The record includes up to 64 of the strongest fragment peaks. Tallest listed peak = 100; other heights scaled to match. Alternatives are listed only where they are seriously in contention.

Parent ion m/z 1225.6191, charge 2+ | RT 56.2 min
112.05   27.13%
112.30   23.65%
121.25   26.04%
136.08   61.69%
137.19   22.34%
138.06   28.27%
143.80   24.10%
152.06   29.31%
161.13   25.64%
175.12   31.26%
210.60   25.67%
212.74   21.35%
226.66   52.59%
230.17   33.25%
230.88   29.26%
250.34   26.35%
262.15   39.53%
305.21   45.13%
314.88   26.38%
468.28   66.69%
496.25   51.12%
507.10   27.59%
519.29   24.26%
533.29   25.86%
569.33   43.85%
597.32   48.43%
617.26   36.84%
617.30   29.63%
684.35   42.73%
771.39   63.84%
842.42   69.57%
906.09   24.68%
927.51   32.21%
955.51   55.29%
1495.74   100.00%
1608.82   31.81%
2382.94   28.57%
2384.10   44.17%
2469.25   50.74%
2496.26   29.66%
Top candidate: (tmtpro)-YESSALPSGQLTSLSEYASR
Estimated confidence: good
Modifications: a TMTpro tag on the N-terminus
Elemental formula: C100[13C]7H169N25[15N]2O38
Calculated monoisotopic mass: 2449.2297 Da
Precursor error: -2.5 ppm
Matched intensity: 51%
Source protein: Heat shock protein 75 kDa, mitochondrial (TRAP1, Q12931)
Species: Homo sapiens
Precursor neutral mass: 2449.224 Da
Peak identities: immonium Y 136.08 | y1 175.12 | y2 262.15 | cleaved tag 305.21 | b1 468.28 | y4 496.25 | a2 569.33 | b2 597.32 | b3 684.35 | b4 771.39 | b5 842.42 | a6 927.51 | b6 955.51 | y14 1495.74 | y15 1608.82

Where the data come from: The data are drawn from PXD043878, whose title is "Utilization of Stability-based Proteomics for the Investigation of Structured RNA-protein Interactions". Organism(s): Homo sapiens. Sample details: strain: LNCaP; material: nuclear lysate. The digest was prepared with trypsin. Fragmentation by HCD; spectra measured on Orbitrap Exploris 480.